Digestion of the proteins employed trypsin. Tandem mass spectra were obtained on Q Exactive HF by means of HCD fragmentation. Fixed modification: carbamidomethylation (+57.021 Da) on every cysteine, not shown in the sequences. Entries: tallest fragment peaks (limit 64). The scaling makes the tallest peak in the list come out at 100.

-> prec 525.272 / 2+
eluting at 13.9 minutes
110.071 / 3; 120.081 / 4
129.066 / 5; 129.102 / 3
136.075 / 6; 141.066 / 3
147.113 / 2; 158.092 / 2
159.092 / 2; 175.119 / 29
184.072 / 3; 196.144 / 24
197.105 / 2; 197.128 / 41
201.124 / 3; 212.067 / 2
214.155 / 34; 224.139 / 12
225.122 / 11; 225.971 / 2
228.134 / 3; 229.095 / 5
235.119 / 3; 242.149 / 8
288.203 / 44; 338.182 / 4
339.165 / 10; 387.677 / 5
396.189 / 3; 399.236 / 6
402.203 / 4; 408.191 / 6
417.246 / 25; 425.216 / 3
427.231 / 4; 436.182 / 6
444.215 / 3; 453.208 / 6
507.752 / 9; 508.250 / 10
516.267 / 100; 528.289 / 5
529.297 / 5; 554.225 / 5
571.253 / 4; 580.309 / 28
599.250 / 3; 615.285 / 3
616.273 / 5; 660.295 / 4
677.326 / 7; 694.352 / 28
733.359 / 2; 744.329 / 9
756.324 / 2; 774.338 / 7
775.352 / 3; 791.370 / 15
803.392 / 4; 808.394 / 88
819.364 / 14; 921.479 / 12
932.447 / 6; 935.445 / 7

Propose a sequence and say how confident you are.
QLNNYEIR
Confidence: very strong
Alternative assignments: none

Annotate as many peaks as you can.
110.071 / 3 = ?; 120.081 / 4 = ?
129.066 / 5 = ?; 129.102 / 3 = ?
136.075 / 6 = Imm-Y; 141.066 / 3 = ?
147.113 / 2 = ?; 158.092 / 2 = y1-NH3
159.092 / 2 = ?; 175.119 / 29 = y1
184.072 / 3 = ?; 196.144 / 24 = ?
197.105 / 2 = ?; 197.128 / 41 = ?
201.124 / 3 = ?; 212.067 / 2 = ?
214.155 / 34 = a2; 224.139 / 12 = b2-H2O
225.122 / 11 = b2-NH3; 225.971 / 2 = ?
228.134 / 3 = int LN; 229.095 / 5 = int NN
235.119 / 3 = ?; 242.149 / 8 = b2
288.203 / 44 = y2; 338.182 / 4 = b3-H2O
339.165 / 10 = b3-NH3; 387.677 / 5 = ?
396.189 / 3 = y6-NH3 2+; 399.236 / 6 = y3-H2O
402.203 / 4 = ?; 408.191 / 6 = ?
417.246 / 25 = y3; 425.216 / 3 = ?
427.231 / 4 = ?; 436.182 / 6 = ?
444.215 / 3 = ?; 453.208 / 6 = b4-NH3
507.752 / 9 = ?; 508.250 / 10 = ?
516.267 / 100 = precursor-H2O 2+; 528.289 / 5 = ?
529.297 / 5 = ?; 554.225 / 5 = ?
571.253 / 4 = ?; 580.309 / 28 = y4
599.250 / 3 = ?; 615.285 / 3 = b5-H2O
616.273 / 5 = b5-NH3; 660.295 / 4 = ?
677.326 / 7 = y5-NH3; 694.352 / 28 = y5
733.359 / 2 = ?; 744.329 / 9 = b6-H2O
756.324 / 2 = ?; 774.338 / 7 = ?
775.352 / 3 = ?; 791.370 / 15 = y6-NH3
803.392 / 4 = ?; 808.394 / 88 = y6
819.364 / 14 = ?; 921.479 / 12 = y7
932.447 / 6 = ?; 935.445 / 7 = ?

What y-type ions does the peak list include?
y1, y2, y3, y4, y5, y6 and y7.

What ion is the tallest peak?
The m/z 516.267 peak is precursor-H2O 2+, meaning the whole peptide after loss of water.

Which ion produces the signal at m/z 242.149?
m/z 242.149 is identified as b2, representing the first 2 residues (QL), charge 1+.

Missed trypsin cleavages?
No missed cleavages.